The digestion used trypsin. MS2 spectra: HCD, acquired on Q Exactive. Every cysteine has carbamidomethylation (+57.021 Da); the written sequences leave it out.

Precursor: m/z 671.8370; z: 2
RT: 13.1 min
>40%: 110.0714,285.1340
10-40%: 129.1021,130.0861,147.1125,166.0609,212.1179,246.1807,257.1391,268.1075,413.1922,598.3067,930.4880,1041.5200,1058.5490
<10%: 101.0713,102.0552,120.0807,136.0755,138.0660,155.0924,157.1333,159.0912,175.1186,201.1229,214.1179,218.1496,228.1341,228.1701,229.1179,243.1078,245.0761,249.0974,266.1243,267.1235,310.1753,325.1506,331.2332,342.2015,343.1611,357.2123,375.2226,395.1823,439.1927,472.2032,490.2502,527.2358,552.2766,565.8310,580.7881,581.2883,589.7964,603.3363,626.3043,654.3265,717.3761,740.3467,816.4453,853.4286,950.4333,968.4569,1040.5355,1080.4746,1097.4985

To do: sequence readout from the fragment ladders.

With a charge of 2+, the precursor at m/z 671.8370 amounts to 1341.659 Da as a neutral molecule.

y series, read from the C-terminus, beginning at water plus a proton (19.018):
y1 147.1125: +128.0947 = K
y2 246.1807: +99.0682 = V
y3 375.2226: +129.0419 = E
y4 490.2502: +115.0276 = D
y5 603.3363: +113.0861 = L/I
y6 717.3761: +114.0398 = N
y7 816.4453: +99.0692 = V
y8 930.4880: +114.0427 = N
y9 1058.5490: +128.0610 = Q
Interval from the last y ion to the full peptide (MH+): 284.12 = a gap that fits F + H (order open)

The b-ion series, read from the N-terminus, with a start of 1.007 (one proton):
b2 285.1340: +284.1267 = a gap that fits F + H (order open)
b3 413.1922: +128.0582 = Q
b4 527.2358: +114.0436 = N
b5 626.3043: +99.0685 = V
b6 740.3467: +114.0424 = N
b7 853.4286: +113.0819 = L/I
b8 968.4569: +115.0283 = D
b9 1097.4985: +129.0416 = E
Remaining mass between the last b ion and MH+ - H2O: 227.16 = a gap that fits A + R, or K + V (order open)

What the steps support is [284.1267 Da]QNVNLDEVK; they leave the rest open. Mass does not tell L from I, so L stands for either.

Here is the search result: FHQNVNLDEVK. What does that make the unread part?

FH weighs 284.127, for the gap of 284.1267.
Total: 1341.668 Da calculated, 1341.659 Da from the precursor.

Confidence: good
Labelled peaks: 147.1125 [y1]; 246.1807 [y2]; 375.2226 [y3]; 490.2502 [y4]; 603.3363 [y5]; 717.3761 [y6]; 816.4453 [y7]; 930.4880 [y8]; 1058.5490 [y9]; 598.3067 [y10²⁺]; 285.1340 [b2]; 413.1922 [b3]; 527.2358 [b4]; 626.3043 [b5]; 740.3467 [b6]; 853.4286 [b7]; 968.4569 [b8]; 1097.4985 [b9]; 129.1021 [y1-H2O]; 130.0861 [y1-NH3]; 228.1701 [y2-H2O]; 357.2123 [y3-H2O]; 1040.5355 [y9-H2O]; 1041.5200 [y9-NH3]; 589.7964 [y10-NH3²⁺]; 267.1235 [b2-H2O]; 395.1823 [b3-H2O]; 1080.4746 [b9-NH3]; 257.1391 [a2]; 201.1229 [int LD-CO]; 214.1179 [int NV]; 228.1341 [int NL]; 229.1179 [int LD]; 243.1078 [int QN]; 245.0761 [int DE]; 266.1243 [int HQ]; 343.1611 [int NLD]; 472.2032 [int NLDE]; 101.0713 [Imm-Q]; 102.0552 [Imm-E]; 110.0714 [Imm-H]; 120.0807 [Imm-F]